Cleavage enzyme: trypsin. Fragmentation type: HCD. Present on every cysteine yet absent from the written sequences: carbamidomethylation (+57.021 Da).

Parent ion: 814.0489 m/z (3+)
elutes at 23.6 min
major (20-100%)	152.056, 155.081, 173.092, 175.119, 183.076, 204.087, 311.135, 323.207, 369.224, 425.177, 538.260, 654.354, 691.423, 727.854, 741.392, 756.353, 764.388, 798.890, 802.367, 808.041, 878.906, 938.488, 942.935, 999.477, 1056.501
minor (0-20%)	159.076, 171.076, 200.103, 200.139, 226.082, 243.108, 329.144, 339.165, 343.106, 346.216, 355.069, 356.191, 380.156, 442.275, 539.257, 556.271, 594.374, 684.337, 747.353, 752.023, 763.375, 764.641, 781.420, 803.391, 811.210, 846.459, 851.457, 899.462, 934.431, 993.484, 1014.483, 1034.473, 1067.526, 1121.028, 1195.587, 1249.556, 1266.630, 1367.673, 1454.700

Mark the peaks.
175.119 is y1, 369.224 is y3, 594.374 is y5, 691.423 is y6, 346.216 is y6++, 851.457 is y7, 938.488 is y8, 1067.526 is y9, 1195.587 is y10, 1266.630 is y11, 1367.673 is y12, 1454.700 is y13, 727.854 is y13++, 763.375 is y14++, 798.890 is y15++, 878.906 is y16++, 942.935 is y17++, 999.477 is y18++, 1056.501 is y19++, 747.353 is y20+++, 329.144 is b3, 556.271 is b5, 684.337 is b6, 934.431 is y17-NH3++, 183.076 is b2-H2O, 311.135 is b3-H2O, 425.177 is b4-H2O, 538.260 is b5-H2O, 173.092 is a2, 808.041 is prec-H2O+++, 159.076 is AS internal, 200.103 is AQ internal, 243.108 is QN internal, 323.207 is PPK internal, 356.191 is QNL internal

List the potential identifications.
EAQNLQCAASTAQESCPPKPPR
P(correct): 0.99